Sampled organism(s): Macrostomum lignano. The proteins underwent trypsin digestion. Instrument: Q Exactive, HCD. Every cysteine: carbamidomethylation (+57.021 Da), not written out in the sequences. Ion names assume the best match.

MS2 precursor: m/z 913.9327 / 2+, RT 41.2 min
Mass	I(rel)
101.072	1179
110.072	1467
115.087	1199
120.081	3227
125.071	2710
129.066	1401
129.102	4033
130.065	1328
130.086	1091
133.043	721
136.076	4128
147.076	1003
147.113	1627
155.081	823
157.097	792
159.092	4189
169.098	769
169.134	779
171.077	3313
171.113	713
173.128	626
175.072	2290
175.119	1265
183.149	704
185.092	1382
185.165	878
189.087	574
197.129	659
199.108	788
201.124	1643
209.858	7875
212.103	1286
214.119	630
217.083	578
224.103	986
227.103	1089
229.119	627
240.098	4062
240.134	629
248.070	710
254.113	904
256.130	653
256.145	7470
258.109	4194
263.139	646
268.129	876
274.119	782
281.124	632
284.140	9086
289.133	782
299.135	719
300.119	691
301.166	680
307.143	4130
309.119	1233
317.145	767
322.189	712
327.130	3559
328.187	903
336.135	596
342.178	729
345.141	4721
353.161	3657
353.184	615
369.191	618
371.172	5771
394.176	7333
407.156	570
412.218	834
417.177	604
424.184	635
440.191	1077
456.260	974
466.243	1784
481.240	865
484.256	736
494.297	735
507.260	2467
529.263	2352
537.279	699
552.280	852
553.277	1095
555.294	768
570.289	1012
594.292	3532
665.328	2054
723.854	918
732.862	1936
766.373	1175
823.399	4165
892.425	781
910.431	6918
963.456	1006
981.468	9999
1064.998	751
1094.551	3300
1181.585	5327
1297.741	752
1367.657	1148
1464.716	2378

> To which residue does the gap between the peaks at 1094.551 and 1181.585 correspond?
Observed difference: 87.034. Matching residue: serine (S). Residue mass: 87.032.

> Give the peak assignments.
147.113 y1+ +K, 307.143 y2+ +C, 394.176 y3+ +S, 507.260 y4+ +L, 594.292 y5+ +S, 665.328 y6+ +A, 766.373 y7+ +T, 823.399 y8+ +G, 910.431 y9+ +S, 981.468 y10+ +A, 1094.551 y11+ +I, 1181.585 y12+ +S, 1367.657 y13+ +W, 1464.716 y14+ +P, 732.862 y14++, 175.072 b2+ +SS, 129.102 y1-H2O+, 130.086 y1-NH3+, 289.133 y2-H2O+, 892.425 y9-H2O+, 963.456 y10-H2O+, 723.854 y14-H2O++, 258.109 b3-H2O+, 345.141 b4-H2O+, 147.076 a2+, 157.097 int SP-CO, 171.077 int ST-H2O, 173.128 int SI-CO, 185.092 int SP, 189.087 int ST, 201.124 int SI, 248.070 int SC, 256.145 int PW-CO, 274.119 int WS, 284.140 int PW, 317.145 int ASGT, 353.161 int SPW-H2O, 371.172 int SPW, 484.256 int PWSI, 555.294 int PWSIA, 133.043 imm C(cam), 159.092 imm W

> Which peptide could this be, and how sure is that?
SSTSPWSIASGTASLSCK (confidence 0.99)

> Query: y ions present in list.
y1, y2, y3, y4, y5, y6, y7, y8, y9, y10, y11, y12, y13 and y14.

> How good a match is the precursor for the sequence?
-0.4 ppm, based on a calculated m/z of 913.9331.

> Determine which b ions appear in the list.
b2.

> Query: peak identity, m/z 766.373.
mz=766.373; ion=y7+; description=the last 7 residues (TASLSCK), charge 1+